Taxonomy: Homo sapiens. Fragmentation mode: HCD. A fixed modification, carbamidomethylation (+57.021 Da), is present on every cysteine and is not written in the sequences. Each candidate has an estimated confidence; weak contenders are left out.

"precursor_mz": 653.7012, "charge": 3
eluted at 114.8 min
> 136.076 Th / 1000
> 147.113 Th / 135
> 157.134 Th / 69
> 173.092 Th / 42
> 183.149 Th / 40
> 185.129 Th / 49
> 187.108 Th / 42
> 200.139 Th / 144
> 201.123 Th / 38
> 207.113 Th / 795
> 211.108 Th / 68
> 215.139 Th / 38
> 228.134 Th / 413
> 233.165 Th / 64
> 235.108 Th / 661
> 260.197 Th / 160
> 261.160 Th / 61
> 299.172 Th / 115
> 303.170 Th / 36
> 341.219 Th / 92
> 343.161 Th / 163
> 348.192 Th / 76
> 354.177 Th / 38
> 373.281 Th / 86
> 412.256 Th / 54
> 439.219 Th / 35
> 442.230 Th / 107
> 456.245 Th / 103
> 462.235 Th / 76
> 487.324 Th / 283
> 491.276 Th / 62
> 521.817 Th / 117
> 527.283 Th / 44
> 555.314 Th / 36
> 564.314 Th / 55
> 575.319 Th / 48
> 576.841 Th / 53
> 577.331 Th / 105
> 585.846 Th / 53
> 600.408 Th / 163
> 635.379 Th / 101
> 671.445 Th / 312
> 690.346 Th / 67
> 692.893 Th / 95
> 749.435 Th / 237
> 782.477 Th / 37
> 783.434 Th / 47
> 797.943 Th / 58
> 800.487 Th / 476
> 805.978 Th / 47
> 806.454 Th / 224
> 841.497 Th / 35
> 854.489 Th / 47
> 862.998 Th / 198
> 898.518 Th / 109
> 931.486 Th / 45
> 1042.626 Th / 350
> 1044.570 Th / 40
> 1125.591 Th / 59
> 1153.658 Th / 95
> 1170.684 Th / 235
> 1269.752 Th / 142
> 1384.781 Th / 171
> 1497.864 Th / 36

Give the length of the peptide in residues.
17 amino acid residues.

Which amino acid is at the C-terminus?
The residue is asparagine (N).

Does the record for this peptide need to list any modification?
No.

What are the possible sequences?
YAINLDVQKEAINLLKN (0.98)

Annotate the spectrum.
136.076 (imm Y), 157.134 (int. AI-CO), 185.129 (int. AI), 200.139 (int. IN-CO), 207.113 (a2), 228.134 (int. IN), 235.108 (b2), 299.172 (int. AIN), 341.219 (int. INL), 343.161 (int. NLD), 348.192 (b3), 412.256 (int. AINL), 442.230 (int. NLDV), 456.245 (int. INLD), 462.235 (b4), 487.324 (y4), 521.817 (y9++), 575.319 (b5), 576.841 (y10-H2O++), 577.331 (y10-NH3++), 585.846 (y10++), 635.379 (y11++), 690.346 (b6), 692.893 (y12++), 749.435 (y13++), 797.943 (y14-NH3++), 806.454 (y14++), 854.489 (y15-NH3++), 862.998 (y15++), 898.518 (y16++), 1042.626 (y9), 1153.658 (y10-NH3), 1170.684 (y10), 1269.752 (y11), 1384.781 (y12), 1497.864 (y13)

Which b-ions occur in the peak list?
b2, b3, b4, b5 and b6.

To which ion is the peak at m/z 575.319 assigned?
m/z 575.319 = b5; the first 5 residues (YAINL), charge 1+.